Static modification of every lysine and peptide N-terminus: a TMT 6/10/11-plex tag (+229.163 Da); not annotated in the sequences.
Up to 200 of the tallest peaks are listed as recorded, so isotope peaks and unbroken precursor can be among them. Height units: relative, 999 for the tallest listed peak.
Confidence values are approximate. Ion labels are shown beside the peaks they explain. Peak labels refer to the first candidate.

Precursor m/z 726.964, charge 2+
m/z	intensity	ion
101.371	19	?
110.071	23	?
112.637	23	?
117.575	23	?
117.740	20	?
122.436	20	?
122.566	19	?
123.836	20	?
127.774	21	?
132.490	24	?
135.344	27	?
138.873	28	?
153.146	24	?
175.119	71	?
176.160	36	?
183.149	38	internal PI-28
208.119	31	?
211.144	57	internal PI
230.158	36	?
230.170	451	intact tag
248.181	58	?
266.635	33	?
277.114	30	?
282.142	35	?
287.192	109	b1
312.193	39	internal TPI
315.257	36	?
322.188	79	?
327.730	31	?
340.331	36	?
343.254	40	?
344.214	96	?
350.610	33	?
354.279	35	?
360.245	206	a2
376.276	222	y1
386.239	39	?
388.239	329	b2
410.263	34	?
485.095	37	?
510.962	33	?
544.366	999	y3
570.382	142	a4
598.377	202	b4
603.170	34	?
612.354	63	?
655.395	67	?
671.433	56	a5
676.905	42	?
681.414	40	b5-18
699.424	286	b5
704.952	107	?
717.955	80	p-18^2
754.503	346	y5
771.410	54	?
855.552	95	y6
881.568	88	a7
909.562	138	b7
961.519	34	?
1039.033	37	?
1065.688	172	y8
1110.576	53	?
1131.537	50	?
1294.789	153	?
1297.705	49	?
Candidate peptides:
1. GTPITPIPAK | confident
Cleavages seen: 6 of 9
Order taken from the database: P3-I4, P6-I7, P8-A9

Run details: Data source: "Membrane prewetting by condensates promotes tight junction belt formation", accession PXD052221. Organism: Canis lupus familiaris. Recorded for this sample: strain: MDCK-II. Enzymatic digestion was performed using trypsin. Measured on Orbitrap Fusion Lumos.